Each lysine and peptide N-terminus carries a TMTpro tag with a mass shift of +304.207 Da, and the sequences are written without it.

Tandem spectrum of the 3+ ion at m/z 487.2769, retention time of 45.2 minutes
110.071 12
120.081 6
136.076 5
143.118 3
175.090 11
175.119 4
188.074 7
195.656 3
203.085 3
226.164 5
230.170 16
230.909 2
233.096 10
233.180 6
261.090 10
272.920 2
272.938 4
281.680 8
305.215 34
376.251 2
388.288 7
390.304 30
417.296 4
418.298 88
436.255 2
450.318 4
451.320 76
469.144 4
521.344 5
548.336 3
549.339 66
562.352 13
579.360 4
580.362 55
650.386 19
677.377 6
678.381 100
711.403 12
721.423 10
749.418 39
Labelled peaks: y1 (451.320) | y1++ (226.164) | y2 (580.362) | y3 (711.403) | b1 (418.298) | b2 (549.339) | b3 (678.381) | b4 (749.418) | y2-H2O (562.352) | y2-H2O++ (281.680) | a1 (390.304) | a2 (521.344) | a3 (650.386) | a4 (721.423) | internal AM-CO (175.090) | internal AM (203.085) | internal ME-CO (233.096) | internal ME (261.090) | intact tag (305.215)
Peptide candidates:
1. IMEAMEK (confidence 0.99)
PTMs: only the fixed ones | Elemental formula: C51[13C]14H112N10[15N]4O18S2 | Calculated monoisotopic mass: 1458.8072 Da | Error: +1.2 ppm | Backbone bonds with an ion: 6 of 6 | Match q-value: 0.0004 | Organism: Homo sapiens | Measured neutral mass: 1458.809 Da | Order not fixed by the main ion series: none

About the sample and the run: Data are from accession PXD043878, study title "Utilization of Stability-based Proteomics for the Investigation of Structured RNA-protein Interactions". Species of origin: Homo sapiens. Protease: trypsin. Run on Orbitrap Exploris 480, fragmented with HCD.